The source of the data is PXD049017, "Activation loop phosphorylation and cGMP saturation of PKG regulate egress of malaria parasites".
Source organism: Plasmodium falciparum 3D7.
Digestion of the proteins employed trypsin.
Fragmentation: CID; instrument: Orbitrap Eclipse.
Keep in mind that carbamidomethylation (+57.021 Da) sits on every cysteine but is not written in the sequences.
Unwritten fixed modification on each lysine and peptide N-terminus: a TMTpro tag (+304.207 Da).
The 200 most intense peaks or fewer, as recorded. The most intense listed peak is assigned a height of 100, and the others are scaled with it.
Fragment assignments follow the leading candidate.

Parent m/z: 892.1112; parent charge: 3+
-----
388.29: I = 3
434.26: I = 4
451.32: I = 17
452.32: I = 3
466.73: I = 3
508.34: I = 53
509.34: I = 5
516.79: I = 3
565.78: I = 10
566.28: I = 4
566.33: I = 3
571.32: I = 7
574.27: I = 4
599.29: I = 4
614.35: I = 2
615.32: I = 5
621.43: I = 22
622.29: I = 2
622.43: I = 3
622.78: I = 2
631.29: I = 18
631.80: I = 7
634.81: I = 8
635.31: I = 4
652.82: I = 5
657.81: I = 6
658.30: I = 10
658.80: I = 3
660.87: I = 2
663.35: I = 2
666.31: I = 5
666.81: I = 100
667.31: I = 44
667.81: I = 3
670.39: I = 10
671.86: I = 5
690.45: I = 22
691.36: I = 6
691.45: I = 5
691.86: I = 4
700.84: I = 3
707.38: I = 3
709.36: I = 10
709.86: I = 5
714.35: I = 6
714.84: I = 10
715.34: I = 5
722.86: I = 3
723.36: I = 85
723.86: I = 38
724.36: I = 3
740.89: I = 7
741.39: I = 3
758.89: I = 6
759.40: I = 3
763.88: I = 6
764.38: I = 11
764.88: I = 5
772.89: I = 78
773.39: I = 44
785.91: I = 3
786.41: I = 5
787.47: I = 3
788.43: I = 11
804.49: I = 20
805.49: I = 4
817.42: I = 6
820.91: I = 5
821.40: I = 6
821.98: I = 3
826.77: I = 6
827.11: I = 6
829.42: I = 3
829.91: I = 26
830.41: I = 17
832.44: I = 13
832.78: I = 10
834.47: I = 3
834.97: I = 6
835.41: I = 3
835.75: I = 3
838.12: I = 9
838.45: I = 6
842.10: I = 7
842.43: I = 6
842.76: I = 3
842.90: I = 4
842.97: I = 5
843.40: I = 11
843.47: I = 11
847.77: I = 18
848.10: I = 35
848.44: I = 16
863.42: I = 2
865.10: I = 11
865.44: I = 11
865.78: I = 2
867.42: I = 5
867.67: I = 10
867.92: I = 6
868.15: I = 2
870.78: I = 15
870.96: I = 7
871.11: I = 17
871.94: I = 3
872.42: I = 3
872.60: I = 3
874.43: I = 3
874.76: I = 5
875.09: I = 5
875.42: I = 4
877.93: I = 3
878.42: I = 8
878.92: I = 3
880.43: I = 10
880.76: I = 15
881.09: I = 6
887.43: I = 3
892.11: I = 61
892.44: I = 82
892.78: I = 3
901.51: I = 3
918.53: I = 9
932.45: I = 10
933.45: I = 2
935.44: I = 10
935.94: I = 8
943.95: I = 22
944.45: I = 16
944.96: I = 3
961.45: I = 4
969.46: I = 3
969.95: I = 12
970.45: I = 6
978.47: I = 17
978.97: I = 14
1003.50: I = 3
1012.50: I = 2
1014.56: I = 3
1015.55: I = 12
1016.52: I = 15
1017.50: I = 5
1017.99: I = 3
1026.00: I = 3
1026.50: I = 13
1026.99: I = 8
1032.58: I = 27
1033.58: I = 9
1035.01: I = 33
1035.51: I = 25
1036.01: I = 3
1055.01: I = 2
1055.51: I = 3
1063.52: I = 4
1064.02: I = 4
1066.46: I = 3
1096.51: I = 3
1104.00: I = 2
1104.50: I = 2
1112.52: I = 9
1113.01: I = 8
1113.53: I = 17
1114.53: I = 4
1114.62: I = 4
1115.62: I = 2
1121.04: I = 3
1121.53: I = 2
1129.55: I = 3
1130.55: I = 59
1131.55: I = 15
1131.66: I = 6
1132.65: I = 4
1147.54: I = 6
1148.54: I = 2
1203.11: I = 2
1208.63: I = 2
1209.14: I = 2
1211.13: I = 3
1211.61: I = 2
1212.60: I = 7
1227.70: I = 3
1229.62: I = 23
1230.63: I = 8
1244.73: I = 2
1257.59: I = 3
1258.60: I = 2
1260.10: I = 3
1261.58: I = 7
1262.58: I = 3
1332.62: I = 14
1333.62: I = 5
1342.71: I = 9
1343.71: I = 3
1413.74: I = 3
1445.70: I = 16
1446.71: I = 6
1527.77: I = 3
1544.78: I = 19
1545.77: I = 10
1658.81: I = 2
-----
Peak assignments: y1+ +K (451.32); y2+ +G (508.34); y3+ +L (621.43); y4+ +S[Phospho] (788.43); y6+ +NN (1016.52); y7+ +N (1130.55); y7++ (565.78); y8+ +V (1229.62); y8++ (615.32); y9+ +L (1342.71); y9++ (671.86); y10+ +A (1413.74); y10++ (707.38); y11+ +N (1527.77); y13++ +TN (871.94); y17++ (1121.04); b1+ +E (434.26); b2+ +H (571.32); b3+ +V (670.39); b4+ +M[Oxidation] (817.42); b5+ +D (932.45); b5++ (466.73); b7+ +TN (1147.54); b7++ (574.27); b8+ +N (1261.58); b8++ (631.29); b9+ +A (1332.62); b9++ (666.81); b10+ +L (1445.70); b10++ (723.36); b11+ +V (1544.78); b11++ (772.89); b12+ +N (1658.81); b12++ (829.91); b14++ +NN (943.95); b17++ +S[Phospho]LG (1112.52); y4-H3PO4+ (690.45); y5-H3PO4+ (804.49); y6-H3PO4+ (918.53); y7-H3PO4+ (1032.58); y7-NH3+ (1113.53); y7-H3PO4++ (516.79); y8-H2O+ (1211.61); y8-NH3+ (1212.60); y8-H3PO4++ (566.33); y9-H3PO4+ (1244.73); y9-NH3++ (663.35); y13-NH3++ (863.42); b8-H2O++ (622.29); b8-NH3++ (622.78); b9-H2O++ (657.81); b9-NH3++ (658.30); b10-H2O++ (714.35); b10-NH3++ (714.84); b11-H2O++ (763.88); b11-NH3++ (764.38); b12-H2O++ (820.91); b13-H2O++ (877.93); b13-NH3++ (878.42); b14-NH3++ (935.44); b15-H3PO4++ (978.47); b16-H3PO4++ (1035.01); b17-H3PO4++ (1063.52); b17-NH3++ (1104.00); prec-CH4SO+++ (870.78); prec+++ (892.11); y1+ M+1 (452.32); y2+ M+1 (509.34); y7++ M+1 (566.28); y3+ M+1 (622.43); b8++ M+1 (631.80); b9-NH3++ M+1 (658.80); b9++ M+1 (667.31); b9++ M+2 (667.81); y4-H3PO4+ M+1 (691.45); b10-NH3++ M+1 (715.34); b10++ M+1 (723.86); b10++ M+2 (724.36); b11-NH3++ M+1 (764.88); b11++ M+1 (773.39); y5-H3PO4+ M+1 (805.49); b12-H2O++ M+1 (821.40); b12++ M+1 (830.41); prec-CH4SO+++ M+1 (871.11); b13-NH3++ M+1 (878.92); prec+++ M+1 (892.44); prec+++ M+2 (892.78); b5+ M+1 (933.45); b14-NH3++ M+1 (935.94); b14++ M+1 (944.45); b14++ M+2 (944.96); b15-H3PO4++ M+1 (978.97); y7-H3PO4+ M+1 (1033.58); b16-H3PO4++ M+1 (1035.51); b16-H3PO4++ M+2 (1036.01); b17-H3PO4++ M+1 (1064.02); b17-NH3++ M+1 (1104.50); b17++ M+1 (1113.01); y7-NH3+ M+1 (1114.53); y17++ M+1 (1121.53); y7+ M+1 (1131.55); b7+ M+1 (1148.54); y8+ M+1 (1230.63); b8+ M+1 (1262.58); b9+ M+1 (1333.62); y9+ M+1 (1343.71); b10+ M+1 (1446.71); b11+ M+1 (1545.77)
Match: EHVM[Oxidation]DTNNALVNNNS[Phospho]LGK, near certain, 99%
Chemical formula: C96[13C]14H183N28[15N]4O40PS
Monoisotopic mass: 2673.3079 Da
Bond coverage: 15 of 17
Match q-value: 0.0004
Source protein: ATP-dependent RNA helicase DHX57, putative (PF3D7_0310500, O77360)
Protein positions: 1706-1723
Observed mass: 2673.312 Da